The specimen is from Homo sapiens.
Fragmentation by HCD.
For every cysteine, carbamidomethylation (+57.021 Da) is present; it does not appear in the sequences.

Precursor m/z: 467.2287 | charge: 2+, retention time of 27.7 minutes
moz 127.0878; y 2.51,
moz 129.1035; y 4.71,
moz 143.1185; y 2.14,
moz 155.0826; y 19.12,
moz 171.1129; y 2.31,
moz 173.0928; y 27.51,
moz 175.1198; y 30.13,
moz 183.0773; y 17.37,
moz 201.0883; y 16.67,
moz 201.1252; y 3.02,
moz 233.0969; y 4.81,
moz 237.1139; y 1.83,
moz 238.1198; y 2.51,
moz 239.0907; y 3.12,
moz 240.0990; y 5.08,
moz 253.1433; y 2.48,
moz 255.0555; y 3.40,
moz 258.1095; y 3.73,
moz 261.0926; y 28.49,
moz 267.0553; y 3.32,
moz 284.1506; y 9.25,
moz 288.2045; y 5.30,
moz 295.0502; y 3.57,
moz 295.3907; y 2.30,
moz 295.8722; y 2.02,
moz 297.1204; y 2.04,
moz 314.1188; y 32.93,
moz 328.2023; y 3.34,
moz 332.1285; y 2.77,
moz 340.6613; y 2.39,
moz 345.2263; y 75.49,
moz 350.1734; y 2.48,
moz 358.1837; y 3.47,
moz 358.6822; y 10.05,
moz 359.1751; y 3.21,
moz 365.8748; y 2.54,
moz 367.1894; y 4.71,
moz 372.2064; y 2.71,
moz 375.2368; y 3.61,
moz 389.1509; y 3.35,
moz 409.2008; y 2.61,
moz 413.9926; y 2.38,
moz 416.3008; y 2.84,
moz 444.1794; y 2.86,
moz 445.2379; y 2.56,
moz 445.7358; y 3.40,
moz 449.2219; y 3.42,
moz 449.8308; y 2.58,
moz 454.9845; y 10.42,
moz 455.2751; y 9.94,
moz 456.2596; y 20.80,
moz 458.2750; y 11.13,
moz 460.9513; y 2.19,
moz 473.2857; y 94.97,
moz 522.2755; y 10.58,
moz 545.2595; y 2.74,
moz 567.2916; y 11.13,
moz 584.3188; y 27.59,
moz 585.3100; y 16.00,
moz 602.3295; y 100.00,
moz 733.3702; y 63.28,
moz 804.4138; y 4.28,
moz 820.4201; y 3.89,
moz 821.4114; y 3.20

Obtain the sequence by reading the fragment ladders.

The precursor sits at m/z 467.2287 with charge 2+, so the neutral mass is 932.443 Da.

For the y series, read from the C-terminus and start from water plus a proton (19.018):
y1 175.1198: +156.1020 = R
y2 288.2045: +113.0847 = L/I
y3 345.2263: +57.0218 = G
y4 473.2857: +128.0594 = Q
y5 602.3295: +129.0438 = E
y6 733.3702: +131.0407 = M
y7 804.4138: +71.0436 = A
What is left from the last y ion to MH+: 129.04 = E

Starting from a proton (1.007), the b series reads from the N-terminus:
b2 201.0883: +200.0810 = possibly A + E (order not shown)
b3 332.1285: +131.0402 = M

For the matched peptide, EAMEQGLR, the calculated mass is 932.439 Da. Telling L from I takes more than these masses.

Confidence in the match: firm, 99%
Ion assignments: 175.1198 [y1]; 288.2045 [y2]; 345.2263 [y3]; 473.2857 [y4]; 602.3295 [y5]; 733.3702 [y6]; 367.1894 [y6(2+)]; 804.4138 [y7]; 201.0883 [b2]; 332.1285 [b3]; 328.2023 [y3-NH3]; 455.2751 [y4-H2O]; 456.2596 [y4-NH3]; 584.3188 [y5-H2O]; 358.1837 [y6-H2O(2+)]; 183.0773 [b2-H2O]; 314.1188 [b3-H2O]; 173.0928 [a2]; 143.1185 [internal GL-CO]; 171.1129 [internal GL]; 233.0969 [internal ME-CO]; 240.0990 [internal EQ-H2O]; 258.1095 [internal EQ]; 261.0926 [internal ME]; 389.1509 [internal MEQ]